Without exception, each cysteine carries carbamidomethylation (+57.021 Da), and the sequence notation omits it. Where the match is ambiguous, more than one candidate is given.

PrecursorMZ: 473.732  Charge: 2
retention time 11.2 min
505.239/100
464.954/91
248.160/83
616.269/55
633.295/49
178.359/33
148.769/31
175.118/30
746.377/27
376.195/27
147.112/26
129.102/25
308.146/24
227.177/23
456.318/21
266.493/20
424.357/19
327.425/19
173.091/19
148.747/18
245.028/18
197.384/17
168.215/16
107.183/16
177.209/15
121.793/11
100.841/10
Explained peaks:
| m/z | ion |
|---|---|
| 175.118 | y1 |
| 376.195 | y3 |
| 505.239 | y4 |
| 633.295 | y5 |
| 746.377 | y6 |
| 616.269 | y5-17 |
| 308.146 | y5-18^2 |
| 173.091 | a2 |
Possible identities:
1. EALQESNR - firm
Modified residues: none
Molecular formula: C37H63N13O16
Intensity explained: 39%
Species: Vibrio cholerae
Measured neutral mass: 945.449 Da
Order taken from the database: E1-A2, S6-N7

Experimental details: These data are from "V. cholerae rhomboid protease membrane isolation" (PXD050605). The specimen is from Vibrio cholerae O1 biovar El Tor str. N16961. Recorded for this sample: strain: N16961; material: membrane fraction; fraction: gel band 10. The proteins had been digested by trypsin. MS used: Orbitrap Fusion Lumos.